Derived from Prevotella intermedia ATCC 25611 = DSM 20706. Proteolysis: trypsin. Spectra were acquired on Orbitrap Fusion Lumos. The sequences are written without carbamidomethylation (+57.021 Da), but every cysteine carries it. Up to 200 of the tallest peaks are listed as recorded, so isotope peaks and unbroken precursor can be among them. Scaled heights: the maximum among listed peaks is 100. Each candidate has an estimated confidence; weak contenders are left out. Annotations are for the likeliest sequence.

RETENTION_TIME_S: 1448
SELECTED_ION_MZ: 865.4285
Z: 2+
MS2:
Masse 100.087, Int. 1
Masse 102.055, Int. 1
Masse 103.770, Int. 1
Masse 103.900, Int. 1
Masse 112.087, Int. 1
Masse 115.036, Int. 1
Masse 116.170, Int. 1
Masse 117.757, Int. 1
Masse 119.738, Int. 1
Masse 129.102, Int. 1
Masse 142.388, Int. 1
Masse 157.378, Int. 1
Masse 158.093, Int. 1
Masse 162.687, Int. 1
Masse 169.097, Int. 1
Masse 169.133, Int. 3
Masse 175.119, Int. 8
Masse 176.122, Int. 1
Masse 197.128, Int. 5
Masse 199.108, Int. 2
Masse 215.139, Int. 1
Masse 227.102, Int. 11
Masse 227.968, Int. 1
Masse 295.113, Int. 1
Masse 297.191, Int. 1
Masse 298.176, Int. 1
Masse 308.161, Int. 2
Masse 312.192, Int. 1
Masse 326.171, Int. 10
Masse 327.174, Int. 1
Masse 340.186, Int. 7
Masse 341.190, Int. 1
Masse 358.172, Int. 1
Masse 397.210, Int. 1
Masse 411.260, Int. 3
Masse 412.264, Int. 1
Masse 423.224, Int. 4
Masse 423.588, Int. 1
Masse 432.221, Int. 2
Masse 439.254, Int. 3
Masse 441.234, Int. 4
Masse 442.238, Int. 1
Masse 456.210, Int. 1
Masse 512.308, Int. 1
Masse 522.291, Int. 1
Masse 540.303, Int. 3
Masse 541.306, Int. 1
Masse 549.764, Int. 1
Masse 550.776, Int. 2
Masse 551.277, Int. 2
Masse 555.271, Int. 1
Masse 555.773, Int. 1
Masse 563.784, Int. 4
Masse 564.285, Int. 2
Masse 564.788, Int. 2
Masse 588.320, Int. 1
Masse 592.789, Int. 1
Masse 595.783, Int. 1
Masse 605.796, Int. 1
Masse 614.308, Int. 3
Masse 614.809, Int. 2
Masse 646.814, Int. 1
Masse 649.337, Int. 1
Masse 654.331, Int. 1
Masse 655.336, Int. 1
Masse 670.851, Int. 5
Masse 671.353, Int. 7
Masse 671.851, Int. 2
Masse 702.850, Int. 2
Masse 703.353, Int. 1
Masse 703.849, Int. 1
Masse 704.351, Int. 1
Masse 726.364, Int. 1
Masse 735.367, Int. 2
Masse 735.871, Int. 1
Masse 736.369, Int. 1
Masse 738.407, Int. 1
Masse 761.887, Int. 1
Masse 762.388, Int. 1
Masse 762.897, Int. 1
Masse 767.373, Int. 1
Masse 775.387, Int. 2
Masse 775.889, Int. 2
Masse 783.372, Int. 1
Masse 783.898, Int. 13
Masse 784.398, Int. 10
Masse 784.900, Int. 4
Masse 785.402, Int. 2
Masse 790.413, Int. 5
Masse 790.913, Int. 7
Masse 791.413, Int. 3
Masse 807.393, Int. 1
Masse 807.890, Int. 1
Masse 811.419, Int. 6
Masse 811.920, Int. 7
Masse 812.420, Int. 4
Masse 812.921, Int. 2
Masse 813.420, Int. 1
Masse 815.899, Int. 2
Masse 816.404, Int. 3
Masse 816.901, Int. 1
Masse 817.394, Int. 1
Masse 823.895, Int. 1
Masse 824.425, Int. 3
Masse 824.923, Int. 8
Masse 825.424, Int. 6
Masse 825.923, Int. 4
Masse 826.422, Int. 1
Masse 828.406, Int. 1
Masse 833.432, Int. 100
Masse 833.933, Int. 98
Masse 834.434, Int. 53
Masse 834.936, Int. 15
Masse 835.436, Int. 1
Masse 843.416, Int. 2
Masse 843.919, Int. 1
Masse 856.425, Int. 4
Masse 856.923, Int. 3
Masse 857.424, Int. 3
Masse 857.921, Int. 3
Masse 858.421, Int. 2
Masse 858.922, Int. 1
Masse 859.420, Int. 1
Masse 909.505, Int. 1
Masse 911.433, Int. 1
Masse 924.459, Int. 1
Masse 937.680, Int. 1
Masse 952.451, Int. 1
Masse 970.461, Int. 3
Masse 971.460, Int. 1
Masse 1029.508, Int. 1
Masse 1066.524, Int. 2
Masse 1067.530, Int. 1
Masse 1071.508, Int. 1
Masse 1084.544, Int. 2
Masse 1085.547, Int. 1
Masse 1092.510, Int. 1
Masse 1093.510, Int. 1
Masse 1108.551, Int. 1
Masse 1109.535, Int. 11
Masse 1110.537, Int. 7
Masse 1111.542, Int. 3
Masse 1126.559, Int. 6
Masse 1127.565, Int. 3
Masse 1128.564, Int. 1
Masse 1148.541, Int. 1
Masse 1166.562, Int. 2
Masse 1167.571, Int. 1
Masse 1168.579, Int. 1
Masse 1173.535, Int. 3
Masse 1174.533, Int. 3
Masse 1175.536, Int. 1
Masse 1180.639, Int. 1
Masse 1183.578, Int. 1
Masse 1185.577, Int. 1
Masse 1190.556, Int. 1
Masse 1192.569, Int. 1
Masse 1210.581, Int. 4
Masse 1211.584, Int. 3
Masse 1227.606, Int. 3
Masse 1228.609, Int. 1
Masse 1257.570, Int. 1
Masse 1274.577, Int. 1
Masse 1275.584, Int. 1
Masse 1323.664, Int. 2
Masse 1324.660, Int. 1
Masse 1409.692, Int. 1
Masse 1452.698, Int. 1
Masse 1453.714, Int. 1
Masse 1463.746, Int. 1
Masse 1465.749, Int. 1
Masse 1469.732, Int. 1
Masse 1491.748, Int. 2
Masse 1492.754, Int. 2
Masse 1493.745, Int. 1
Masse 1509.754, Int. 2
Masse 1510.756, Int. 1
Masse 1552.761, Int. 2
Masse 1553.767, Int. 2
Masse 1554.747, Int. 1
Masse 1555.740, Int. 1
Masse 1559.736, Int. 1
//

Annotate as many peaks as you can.
y1+ +R: 175.119
y3+ +QE: 432.221
y4+ +R: 588.320
y8+: 1093.510
y9+ +P: 1190.556
y9++: 595.783
y11++ +IT: 702.850
y12++ +E: 767.373
y13++ +P: 815.899
b2+ +VP: 197.128
b3+ +E: 326.171
b4+ +I: 439.254
b5+ +T: 540.303
b7+ +PT: 738.407
b13+: 1555.740
y1-NH3+: 158.093
y8-CH4SO+: 1029.508
y9-CH4SO+: 1126.559
y9-NH3+: 1173.535
y9-CH4SO++: 563.784
y10-CH4SO+: 1227.606
y10-NH3+: 1274.577
y11-CH4SO++: 670.851
y12-CH4SO+: 1469.732
y12-CH4SO++: 735.367
y13-CH4SO++: 783.898
b3-H2O+: 308.161
b5-H2O+: 522.291
b13-CH4SO+: 1491.748
a2+: 169.133
a3+: 298.176
a4+: 411.260
a5+: 512.308
prec-CH4SO++: 833.432
prec-H2O++: 856.425
imm. E: 102.055
imm. R-NH3: 112.087
y1+ iso1: 176.122
b3+ iso1: 327.174
a4+ iso1: 412.264
b5+ iso1: 541.306
y9-CH4SO++ iso1: 564.285
y9-CH4SO++ iso2: 564.788
y11-CH4SO++ iso1: 671.353
y11-CH4SO++ iso2: 671.851
y11++ iso1: 703.353
y11++ iso2: 703.849
y11++ iso3: 704.351
y12-CH4SO++ iso1: 735.871
y12-CH4SO++ iso2: 736.369
y13-CH4SO++ iso1: 784.398
y13-CH4SO++ iso2: 784.900
y13-CH4SO++ iso3: 785.402
y13++ iso1: 816.404
y13++ iso2: 816.901
prec-CH4SO++ iso1: 833.933
prec-CH4SO++ iso2: 834.434
prec-CH4SO++ iso3: 834.936
prec-H2O++ iso1: 856.923
prec-H2O++ iso2: 857.424
prec-H2O++ iso3: 857.921
y9-CH4SO+ iso1: 1127.565
y9-CH4SO+ iso2: 1128.564
y9-NH3+ iso1: 1174.533
y9-NH3+ iso2: 1175.536
y10-CH4SO+ iso1: 1228.609
y10-NH3+ iso1: 1275.584
b13-CH4SO+ iso1: 1492.754
b13-CH4SO+ iso2: 1493.745

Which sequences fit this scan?
  VPEITPTQEM(+15.99)RQER	99%

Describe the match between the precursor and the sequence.
The theoretical value, m/z 865.4305, yields a relative error of -2.3 ppm.